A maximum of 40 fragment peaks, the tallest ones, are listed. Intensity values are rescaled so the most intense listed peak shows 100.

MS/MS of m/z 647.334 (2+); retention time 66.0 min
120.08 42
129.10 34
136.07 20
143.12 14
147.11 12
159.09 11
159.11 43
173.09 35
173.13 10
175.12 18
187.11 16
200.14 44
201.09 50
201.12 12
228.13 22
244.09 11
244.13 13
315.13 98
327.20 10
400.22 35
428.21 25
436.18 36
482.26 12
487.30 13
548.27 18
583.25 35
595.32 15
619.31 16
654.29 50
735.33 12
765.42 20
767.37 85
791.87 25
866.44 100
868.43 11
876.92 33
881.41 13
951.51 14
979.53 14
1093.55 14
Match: AENIVLAFC[Carbamidomethyl]EK (good)
Modified residues: carbamidomethylation on C9 | Molecular formula: C57H92N14O18S | Explained intensity: 66% | Bond coverage: 8 of 10 | Precursor neutral mass: 1292.653 Da | Residues the ladder does not order: A1-E2, C9-E10
Ions assigned:
120.08 immonium F
129.10 y1-H2O
147.11 y1
173.09 a2
200.14 internal NI-CO
201.09 b2
228.13 internal NI
244.09 internal EN
315.13 b3
327.20 internal NIV
400.22 a4
428.21 b4
436.18 y3
583.25 y4
654.29 y5
767.37 y6
866.44 y7
979.53 y8

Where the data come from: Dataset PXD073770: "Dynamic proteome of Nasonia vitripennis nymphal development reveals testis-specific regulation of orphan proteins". The sample originates from Nasonia vitripennis. Digestion: trypsin. Instrument: Q Exactive HF.